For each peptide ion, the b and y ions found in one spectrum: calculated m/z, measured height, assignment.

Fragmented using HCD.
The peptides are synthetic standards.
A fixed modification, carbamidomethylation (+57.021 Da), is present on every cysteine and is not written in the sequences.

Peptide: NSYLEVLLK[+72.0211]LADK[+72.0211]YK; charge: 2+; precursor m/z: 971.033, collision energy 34
147.1128 37 y1
202.0822 37 b2
310.1761 39 y2
365.1456 100 b3
478.2296 22 b4
510.2922 55 y3
625.3192 69 y4
696.3563 65 y5
809.4404 76 y6
1009.5565 63 y7
1122.6405 66 y8
1235.7246 55 y9
1334.7930 33 y10
1463.8356 18 y11

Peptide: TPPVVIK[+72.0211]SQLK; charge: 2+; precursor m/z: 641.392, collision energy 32
147.1128 66 y1
199.1077 86 b2
260.1969 24 y2
296.1605 20 b3
475.2875 17 y4
494.2973 6 b5
542.3422 13 y9^2+
590.8687 53 y10^2+
675.4036 11 y5
788.4876 32 y6
887.5560 23 y7
986.6245 2 y8
1083.6772 100 y9

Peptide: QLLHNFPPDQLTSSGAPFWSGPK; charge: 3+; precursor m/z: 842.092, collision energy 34
147.1128 13 y1
242.1499 15 b2
244.1656 14 y2
301.1870 26 y3
355.2340 5 b3
377.2057 7 b6^2+
388.2191 36 y4
409.7134 13 y7^2+
425.7321 4 b7^2+
492.2929 6 b4
531.7720 9 b9^2+
574.2984 25 y5
595.8013 15 b10^2+
606.3358 15 b5
652.3433 5 b11^2+
721.3668 15 y6
753.4042 60 b6
818.4099 100 b15^2+
818.4196 100 y7
850.4570 11 b7
886.4361 6 y17^2+
889.4567 24 y8
902.4548 6 b17^2+
946.4781 47 y9
1033.5101 46 y10
1062.5367 16 b9
1120.5422 60 y11
1190.5953 16 b10
1221.5898 41 y12
1334.6740 4 y13

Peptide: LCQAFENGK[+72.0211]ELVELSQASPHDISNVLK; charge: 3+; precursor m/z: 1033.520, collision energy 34
147.1128 37 y1
260.1969 31 y2
359.2653 8 y3
473.3082 8 y4
511.7851 9 y9^2+
560.3402 27 y5
673.4243 19 y6
698.3650 10 y13^2+
754.9070 6 y14^2+
788.4512 19 y7
925.5045 20 y17^2+
925.5101 20 y8
995.4830 11 b17^2+
1022.5629 100 y9
1109.5950 62 y10
1180.6321 41 y11
1308.6907 19 y12
1395.7227 50 y13
1508.8068 34 y14
1637.8494 31 y15
1736.9177 25 y16
1850.0018 7 y17

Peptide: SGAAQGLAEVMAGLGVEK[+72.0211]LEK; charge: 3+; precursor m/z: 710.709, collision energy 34
145.0608 8 b2
147.1128 18 y1
216.0979 18 b3
276.1554 14 y2
287.1350 8 b4
295.1814 2 y4^2+
389.2395 13 y3
415.1936 9 b5
472.2150 4 b6
585.2991 10 b7
589.3555 24 y4
656.3362 9 b8
718.3981 30 y5
785.3788 35 b9
817.4666 17 y6
874.4880 100 y7
884.4472 39 b10
987.5721 11 y8
1015.4877 10 b11
1044.5935 40 y9
1115.6306 24 y10
1143.5463 8 b13
1246.6711 10 y11

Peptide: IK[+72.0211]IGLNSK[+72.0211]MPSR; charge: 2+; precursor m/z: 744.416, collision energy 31
175.1190 21 y1
262.1510 4 y2
314.2074 100 b2
359.2037 34 y3
389.1998 1 y6^2+
427.2915 19 b3
446.2213 1 y7^2+
484.3130 9 b4
490.2442 10 y4
587.8161 3 y10^2+
597.3970 1 b5
687.8741 2 y11^2+
690.3604 8 y5
711.4399 2 b6
777.3923 19 y6
798.4720 1 b7
891.4353 24 y7
998.5881 1 b8
1004.5193 9 y8
1061.5408 75 y9
1174.6249 98 y10
1374.7410 2 y11

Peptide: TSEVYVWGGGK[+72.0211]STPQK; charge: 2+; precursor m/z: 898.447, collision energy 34
147.1128 3 y1
189.0870 12 b2
275.1714 5 y2
318.1296 48 b3
372.2242 70 y3
417.1980 27 b4
473.2718 14 y4
559.2855 2 y10^2+
560.3038 17 y5
580.2613 19 b5
662.3144 3 b12^2+
679.3297 8 b6
760.4199 6 y6
817.4414 8 y7
865.4091 5 b7
874.4629 20 y8
922.4305 6 b8
931.4843 88 y9
1117.5636 100 y10
1216.6321 40 y11
1379.6954 32 y12
1478.7638 5 y13

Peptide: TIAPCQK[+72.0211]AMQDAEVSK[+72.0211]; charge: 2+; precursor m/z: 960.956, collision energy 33
215.1390 100 b2
219.1339 28 y1
286.1761 24 b3
534.2770 27 y4
605.3141 49 y5
720.3410 22 y6
848.3996 29 y7
979.4401 60 y8
1050.4772 96 y9
1250.5933 72 y10
1378.6519 46 y11

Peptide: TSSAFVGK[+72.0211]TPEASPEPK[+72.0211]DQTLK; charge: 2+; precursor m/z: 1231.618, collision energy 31
147.1128 6 y1
189.0870 1 b2
260.1969 4 y2
276.1190 6 b3
347.1561 9 b4
361.2445 7 y3
489.3031 7 y4
494.2245 16 b5
593.2930 19 b6
604.3301 15 y5
650.3144 7 b7
668.3250 3 b13^2+
756.3831 10 y13^2+
850.4305 11 b8
901.4989 51 y7
935.4756 6 y16^2+
951.4782 11 b9
985.0098 7 y17^2+
1030.5415 3 y8
1127.5942 52 y9
1214.6263 37 y10
1248.6107 1 b12
1285.6635 11 y11
1335.6427 1 b13
1511.7588 100 y13
1561.7380 3 b15
1612.8065 32 y14
1812.9226 2 y15
1869.9440 26 y16
1969.0125 2 y17

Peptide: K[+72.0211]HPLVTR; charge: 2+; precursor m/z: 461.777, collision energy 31
175.1190 5 y1
276.1666 3 y2
293.1896 2 y5^2+
338.1823 66 b2
361.7190 11 y6^2+
375.2350 2 y3
435.2350 1 b3
488.3191 3 y4
548.3191 1 b4
585.3719 100 y5
647.3875 1 b5
722.4308 2 y6
748.4352 1 b6

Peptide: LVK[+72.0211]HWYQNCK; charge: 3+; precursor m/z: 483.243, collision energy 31
147.1128 100 y1
213.1598 45 b2
275.6710 8 b4^2+
368.7107 6 b5^2+
413.2758 12 b3
449.6974 45 y6^2+
514.2716 9 b7^2+
550.3348 27 b4
736.4141 20 b5
899.4774 5 b6
1027.5360 5 b7

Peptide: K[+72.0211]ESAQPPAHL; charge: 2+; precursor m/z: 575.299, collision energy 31
267.6554 1 y5^2+
269.1608 19 y2
330.1660 42 b2
340.1979 9 y3
367.2032 2 y7^2+
417.1980 23 b3
437.2507 12 y4
488.2351 12 b4
509.7513 1 b9^2+
534.3035 100 y5
616.2937 14 b5
713.3464 1 b6
733.3992 9 y7
810.3992 1 b7
820.4312 29 y8
881.4363 2 b8
949.4738 12 y9